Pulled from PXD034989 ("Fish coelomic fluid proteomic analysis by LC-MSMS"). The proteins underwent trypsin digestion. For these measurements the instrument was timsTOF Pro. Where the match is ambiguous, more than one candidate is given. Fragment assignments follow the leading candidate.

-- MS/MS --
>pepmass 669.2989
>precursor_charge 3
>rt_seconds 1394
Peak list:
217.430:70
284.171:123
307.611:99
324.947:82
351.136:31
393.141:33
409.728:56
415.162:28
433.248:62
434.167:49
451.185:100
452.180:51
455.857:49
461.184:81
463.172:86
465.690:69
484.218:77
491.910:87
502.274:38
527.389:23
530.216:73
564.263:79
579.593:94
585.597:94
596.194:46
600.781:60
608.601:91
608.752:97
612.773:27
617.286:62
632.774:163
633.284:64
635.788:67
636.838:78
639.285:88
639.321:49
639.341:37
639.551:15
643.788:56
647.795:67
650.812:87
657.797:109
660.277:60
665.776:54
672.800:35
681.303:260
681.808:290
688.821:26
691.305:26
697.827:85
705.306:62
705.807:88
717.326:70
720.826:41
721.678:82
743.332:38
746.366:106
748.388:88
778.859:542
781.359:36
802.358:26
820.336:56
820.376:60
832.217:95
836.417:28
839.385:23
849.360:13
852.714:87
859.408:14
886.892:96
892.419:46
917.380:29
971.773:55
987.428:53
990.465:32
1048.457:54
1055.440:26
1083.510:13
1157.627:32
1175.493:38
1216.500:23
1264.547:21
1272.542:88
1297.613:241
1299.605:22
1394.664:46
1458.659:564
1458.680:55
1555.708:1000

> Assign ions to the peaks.
y_2 = 284.171, y_4 = 502.274, y_5 = 639.341, y_10 = 1264.547, y_10(2+) = 632.774, y_11(2+) = 681.303, y_12 = 1458.659, y_13 = 1555.708, b_4 = 451.185, b_8 = 839.385, y_10-CH4SO(2+) = 600.781, y_11-NH3(2+) = 672.800, y_12-H2O(2+) = 720.826, y_14-NH3(2+) = 820.376, b_5-H2O = 530.216, int. HDHA = 461.184, y_11(2+) M+1 = 681.808

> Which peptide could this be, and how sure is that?
- SFDTPPPPM(+15.99)EHDHAFHK, probability 99%

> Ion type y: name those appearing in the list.
y2, y4, y5, y10, y11, y12 and y13.

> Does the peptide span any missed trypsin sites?
There are none.